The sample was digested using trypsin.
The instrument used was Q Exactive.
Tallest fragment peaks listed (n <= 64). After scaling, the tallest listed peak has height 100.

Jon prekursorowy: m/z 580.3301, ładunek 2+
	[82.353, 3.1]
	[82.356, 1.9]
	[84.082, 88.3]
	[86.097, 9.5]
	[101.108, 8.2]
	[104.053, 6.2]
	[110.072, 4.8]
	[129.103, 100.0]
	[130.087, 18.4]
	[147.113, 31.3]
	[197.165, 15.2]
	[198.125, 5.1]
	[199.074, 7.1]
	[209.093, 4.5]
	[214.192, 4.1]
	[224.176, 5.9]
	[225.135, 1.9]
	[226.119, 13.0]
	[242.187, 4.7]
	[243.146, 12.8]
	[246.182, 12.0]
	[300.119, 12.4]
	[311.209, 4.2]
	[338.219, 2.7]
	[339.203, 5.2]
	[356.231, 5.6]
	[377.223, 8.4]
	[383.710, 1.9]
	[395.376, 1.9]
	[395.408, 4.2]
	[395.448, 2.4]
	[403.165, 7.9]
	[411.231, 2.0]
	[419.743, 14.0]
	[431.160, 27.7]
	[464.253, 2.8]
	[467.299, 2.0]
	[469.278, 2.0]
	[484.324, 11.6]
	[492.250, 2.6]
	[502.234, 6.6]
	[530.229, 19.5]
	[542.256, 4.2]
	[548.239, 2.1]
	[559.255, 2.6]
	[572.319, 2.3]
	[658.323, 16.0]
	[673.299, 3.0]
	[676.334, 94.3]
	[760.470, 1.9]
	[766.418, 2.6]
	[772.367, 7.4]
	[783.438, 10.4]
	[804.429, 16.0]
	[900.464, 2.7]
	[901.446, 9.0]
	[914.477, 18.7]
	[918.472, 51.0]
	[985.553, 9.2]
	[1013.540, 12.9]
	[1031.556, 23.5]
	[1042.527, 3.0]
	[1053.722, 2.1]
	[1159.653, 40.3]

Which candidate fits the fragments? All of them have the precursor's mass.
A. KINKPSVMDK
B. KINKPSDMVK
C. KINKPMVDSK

B (KINKPSDMVK). Per candidate, the matched b and y ions number 10 for A, 14 for B and 9 for C.

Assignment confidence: confident
Interpreted peaks: y(1) 147.11; y(2) 246.18; y(3) 377.22; y(4) 492.25; y(6) 676.33; y(7) 804.43; y(8) 918.47; y(9) 1031.56; b(2) 242.19; b(3) 356.23; b(4) 484.32; b(7) 783.44; b(8) 914.48; b(9) 1013.54; y(1)-H2O 129.10; y(1)-NH3 130.09; y(6)-H2O 658.32; y(8)-H2O 900.46; y(8)-NH3 901.45; b(2)-H2O 224.18; b(3)-H2O 338.22; b(3)-NH3 339.20; b(4)-NH3 467.30; b(7)-NH3 766.42; b(7)-NH3^2 383.71; a(1) 101.11; a(2) 214.19; a(9) 985.55; precursor 1159.65; internal NK 243.15; internal PSD 300.12; internal PSDM 431.16; internal PSDMV 530.23; imm. K-NH3 84.08; imm. L/I 86.10; imm. M 104.05